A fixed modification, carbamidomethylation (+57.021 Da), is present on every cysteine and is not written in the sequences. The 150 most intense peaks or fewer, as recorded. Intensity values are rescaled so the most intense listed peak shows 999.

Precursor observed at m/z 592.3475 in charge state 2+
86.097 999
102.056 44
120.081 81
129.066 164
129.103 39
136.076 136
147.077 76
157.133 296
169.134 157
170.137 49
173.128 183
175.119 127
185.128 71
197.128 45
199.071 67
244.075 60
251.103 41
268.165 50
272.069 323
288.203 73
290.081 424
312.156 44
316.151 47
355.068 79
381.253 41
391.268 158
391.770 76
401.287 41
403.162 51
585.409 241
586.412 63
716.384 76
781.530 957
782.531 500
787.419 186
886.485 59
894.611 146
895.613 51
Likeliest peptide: ECLPVAIILR - high
Mods: only the fixed ones; Monoisotopic mass: 1182.6795 Da; Explained intensity: 79%; Bonds covered: 6 of 9; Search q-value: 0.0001; Residues whose order the peaks leave open: E1-C2, P4-V5, A6-I7
Peak labels: 175.119 -> y1, 288.203 -> y2, 401.287 -> y3, 585.409 -> y5, 781.530 -> y7, 391.268 -> y7(2+), 894.611 -> y8, 290.081 -> b2, 403.162 -> b3, 272.069 -> b2-H2O, 102.056 -> a1, 157.133 -> int AI-CO, 169.134 -> int PV-CO, 185.128 -> int AI, 197.128 -> int PV, 268.165 -> int PVA, 381.253 -> int LPVA, 86.097 -> imm L/I, 170.137 -> int PV-CO isotope, 391.770 -> y7(2+) isotope, 586.412 -> y5 isotope, 782.531 -> y7 isotope, 895.613 -> y8 isotope

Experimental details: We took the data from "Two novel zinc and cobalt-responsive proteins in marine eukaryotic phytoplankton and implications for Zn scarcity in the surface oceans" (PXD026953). Experimental condition: organism: Thalassiosira pseudonana; strain: CCMP1335; material: whole cells; treatment: zinc added (no cobalt); time: log phase; medium: EDTA-buffered trace metal seawater medium. Digestion was done with trypsin. Mass spectrometer: Q Exactive.